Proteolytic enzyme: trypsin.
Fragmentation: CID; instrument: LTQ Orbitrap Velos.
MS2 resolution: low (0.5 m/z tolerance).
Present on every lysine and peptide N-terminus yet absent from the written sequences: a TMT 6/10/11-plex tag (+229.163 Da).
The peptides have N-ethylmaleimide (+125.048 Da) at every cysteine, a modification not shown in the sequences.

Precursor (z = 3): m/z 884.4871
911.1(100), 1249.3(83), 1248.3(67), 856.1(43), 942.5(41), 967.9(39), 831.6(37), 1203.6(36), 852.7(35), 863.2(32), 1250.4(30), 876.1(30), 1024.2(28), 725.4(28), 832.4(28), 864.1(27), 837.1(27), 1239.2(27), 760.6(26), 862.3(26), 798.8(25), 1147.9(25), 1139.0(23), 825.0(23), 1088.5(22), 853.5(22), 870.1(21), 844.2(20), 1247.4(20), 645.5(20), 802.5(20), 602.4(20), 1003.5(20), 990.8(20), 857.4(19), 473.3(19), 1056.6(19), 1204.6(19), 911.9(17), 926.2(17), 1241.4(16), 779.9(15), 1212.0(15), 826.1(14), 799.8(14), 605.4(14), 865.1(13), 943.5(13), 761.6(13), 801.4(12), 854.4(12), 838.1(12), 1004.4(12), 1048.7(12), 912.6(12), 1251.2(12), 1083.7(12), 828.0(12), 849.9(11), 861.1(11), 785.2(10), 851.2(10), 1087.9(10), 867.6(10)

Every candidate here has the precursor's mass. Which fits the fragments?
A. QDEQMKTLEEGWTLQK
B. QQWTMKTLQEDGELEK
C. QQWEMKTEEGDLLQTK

C, that is, QQWEMKTEEGDLLQTK.

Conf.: 0.99
Labelled peaks: 605.4: y3 | 831.6: y5 | 1003.5: y7 | 926.2: y12++ | 990.8: y13++ | 1083.7: y14++ | 1147.9: y15++ | 801.4: b4 | 645.5: b6++ | 760.6: b8++ | 825.0: b9++ | 911.1: b11++ | 967.9: b12++ | 1024.2: b13++ | 1004.4: y7 iso1